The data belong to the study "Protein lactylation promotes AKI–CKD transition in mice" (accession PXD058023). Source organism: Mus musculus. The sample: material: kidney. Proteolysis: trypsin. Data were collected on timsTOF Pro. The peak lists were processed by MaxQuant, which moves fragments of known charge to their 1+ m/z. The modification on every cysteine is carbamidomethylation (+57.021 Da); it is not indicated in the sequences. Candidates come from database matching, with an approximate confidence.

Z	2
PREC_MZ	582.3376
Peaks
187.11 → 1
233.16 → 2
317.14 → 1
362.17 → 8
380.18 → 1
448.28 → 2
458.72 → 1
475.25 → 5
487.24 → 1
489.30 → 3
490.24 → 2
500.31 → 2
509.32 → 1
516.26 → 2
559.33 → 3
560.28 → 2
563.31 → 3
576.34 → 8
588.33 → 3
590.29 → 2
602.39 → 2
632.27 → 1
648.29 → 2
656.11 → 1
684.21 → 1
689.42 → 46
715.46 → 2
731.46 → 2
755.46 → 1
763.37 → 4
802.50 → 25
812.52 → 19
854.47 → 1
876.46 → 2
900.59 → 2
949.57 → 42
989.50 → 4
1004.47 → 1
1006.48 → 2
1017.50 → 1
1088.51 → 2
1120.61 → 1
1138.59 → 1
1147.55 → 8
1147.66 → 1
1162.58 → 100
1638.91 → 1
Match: DVFIIQTISK (0.99)
PTMs: none
Molecular formula: C54H90N12O16
Calculated mass: 1162.6598 Da
Error: +0.7 ppm
Matched intensity: 43%
Protein match: Phosphoribosyl pyrophosphate synthase-associated protein 2 (Prpsap2, Q8R574)
Organism: Mus musculus
Measured neutral mass: 1162.661 Da
Order taken from the database: D1-V2, T7-K10
Ion assignments:
187.11 a(2)
362.17 b(3)
448.28 y(4)
475.25 b(4)
576.34 y(5)
588.33 b(5)
689.42 y(6)
802.50 y(7)
949.57 y(8)